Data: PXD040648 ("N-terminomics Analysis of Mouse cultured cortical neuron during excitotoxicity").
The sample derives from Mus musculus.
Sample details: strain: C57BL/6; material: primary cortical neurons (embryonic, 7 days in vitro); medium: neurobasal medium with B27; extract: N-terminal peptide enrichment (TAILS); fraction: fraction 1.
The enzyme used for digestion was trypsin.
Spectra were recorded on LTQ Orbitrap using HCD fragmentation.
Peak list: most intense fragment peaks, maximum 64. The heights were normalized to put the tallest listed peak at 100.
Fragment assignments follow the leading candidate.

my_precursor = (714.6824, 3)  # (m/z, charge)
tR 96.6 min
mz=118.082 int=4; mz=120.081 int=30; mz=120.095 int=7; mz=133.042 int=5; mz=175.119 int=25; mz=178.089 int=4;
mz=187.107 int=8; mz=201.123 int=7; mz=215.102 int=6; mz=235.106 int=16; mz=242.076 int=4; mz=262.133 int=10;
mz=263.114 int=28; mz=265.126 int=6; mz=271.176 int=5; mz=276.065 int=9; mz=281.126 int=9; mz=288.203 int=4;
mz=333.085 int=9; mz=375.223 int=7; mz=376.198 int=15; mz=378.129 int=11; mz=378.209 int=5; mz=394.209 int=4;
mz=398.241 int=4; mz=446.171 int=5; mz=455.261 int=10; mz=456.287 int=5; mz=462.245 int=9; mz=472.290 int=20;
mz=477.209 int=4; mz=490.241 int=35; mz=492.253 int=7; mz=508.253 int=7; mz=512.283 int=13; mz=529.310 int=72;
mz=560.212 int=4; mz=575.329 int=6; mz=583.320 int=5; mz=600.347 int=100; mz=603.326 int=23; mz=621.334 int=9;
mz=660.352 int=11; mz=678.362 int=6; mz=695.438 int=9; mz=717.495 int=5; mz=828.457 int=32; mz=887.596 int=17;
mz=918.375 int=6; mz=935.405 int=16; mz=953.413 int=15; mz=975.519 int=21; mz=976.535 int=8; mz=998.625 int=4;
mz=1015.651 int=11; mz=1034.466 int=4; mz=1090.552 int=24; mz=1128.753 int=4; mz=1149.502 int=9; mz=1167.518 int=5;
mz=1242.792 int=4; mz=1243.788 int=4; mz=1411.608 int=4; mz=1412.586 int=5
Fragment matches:
immonium F: 120.081
immonium C(cam): 133.042
y1: 175.119
int DV-CO: 187.107
int SI: 201.123
int DV: 215.102
b2-H2O: 263.114
y2-NH3: 271.176
int C[Carbamidomethyl]D: 276.065
b2: 281.126
y2: 288.203
int GC[Carbamidomethyl]D: 333.085
b3-H2O: 376.198
int DFD: 378.129
b3: 394.209
int INLG: 398.241
int LGC[Carbamidomethyl]D: 446.171
y4-NH3: 455.261
y4: 472.290
b8++: 477.209
b4-H2O: 490.241
b4: 508.253
y5-NH3: 512.283
y5: 529.310
y6-NH3: 583.320
y6: 600.347
b5-H2O: 603.326
b5: 621.334
b6-H2O: 660.352
b6: 678.362
y8: 828.457
b8-H2O: 935.405
b8: 953.413
y9: 975.519
b9-H2O: 1034.466
y10: 1090.552
b10-H2O: 1149.502
b10: 1167.518
b12-H2O: 1411.608
b12-NH3: 1412.586
Candidates, best first:
- E[Methyl]HINLGC[Carbamidomethyl]DVDFDIAGPSIR 90%
Elemental formula: C92H144N26O31S; Calculated monoisotopic mass: 2141.0212 Da; Precursor mass error: +2.0 ppm; Cleavages seen: 14 of 18; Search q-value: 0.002; Organism: Mus musculus